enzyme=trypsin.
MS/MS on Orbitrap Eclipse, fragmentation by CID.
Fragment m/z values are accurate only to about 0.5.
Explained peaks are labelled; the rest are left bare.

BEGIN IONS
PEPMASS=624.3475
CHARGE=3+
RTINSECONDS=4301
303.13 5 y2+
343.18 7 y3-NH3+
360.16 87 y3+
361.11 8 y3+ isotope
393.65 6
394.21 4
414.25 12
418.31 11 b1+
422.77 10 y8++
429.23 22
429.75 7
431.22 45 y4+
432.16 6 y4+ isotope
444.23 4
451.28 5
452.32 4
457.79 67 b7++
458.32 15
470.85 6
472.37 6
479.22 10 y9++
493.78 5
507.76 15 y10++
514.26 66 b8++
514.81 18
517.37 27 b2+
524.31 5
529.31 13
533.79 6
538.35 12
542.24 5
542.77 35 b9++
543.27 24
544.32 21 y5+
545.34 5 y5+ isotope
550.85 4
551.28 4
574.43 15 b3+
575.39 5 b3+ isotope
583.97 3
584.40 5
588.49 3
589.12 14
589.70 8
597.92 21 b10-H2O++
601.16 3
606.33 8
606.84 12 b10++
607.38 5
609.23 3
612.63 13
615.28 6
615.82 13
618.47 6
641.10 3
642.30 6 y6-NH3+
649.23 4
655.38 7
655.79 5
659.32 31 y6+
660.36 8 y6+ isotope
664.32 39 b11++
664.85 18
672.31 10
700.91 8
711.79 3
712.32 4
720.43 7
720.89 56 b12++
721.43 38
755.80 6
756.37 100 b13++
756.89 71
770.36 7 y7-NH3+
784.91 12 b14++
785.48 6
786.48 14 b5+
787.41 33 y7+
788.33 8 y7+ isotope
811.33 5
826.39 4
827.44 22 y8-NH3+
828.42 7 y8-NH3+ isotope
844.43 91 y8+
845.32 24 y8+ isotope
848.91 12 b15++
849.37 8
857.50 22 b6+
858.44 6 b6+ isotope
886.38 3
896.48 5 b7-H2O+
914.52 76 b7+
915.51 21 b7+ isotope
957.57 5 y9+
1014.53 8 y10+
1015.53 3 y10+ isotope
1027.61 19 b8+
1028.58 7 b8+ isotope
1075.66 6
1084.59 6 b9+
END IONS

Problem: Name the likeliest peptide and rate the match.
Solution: (tmtpro)-LVGPDAGLGQDLAGQR - 0.99

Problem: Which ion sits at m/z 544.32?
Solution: Identity of m/z 544.32: y5+ - the last 5 residues (LAGQR), charge 1+.

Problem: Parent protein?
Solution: Aspartate carbamoyltransferase (pyrB, A0A291Q455), residues 150 to 165.

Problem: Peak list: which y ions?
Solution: y2, y3, y4, y5, y6, y7, y8, y9 and y10.

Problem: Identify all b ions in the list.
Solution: b1, b2, b3, b5, b6, b7, b8, b9, b10, b11, b12, b13, b14 and b15.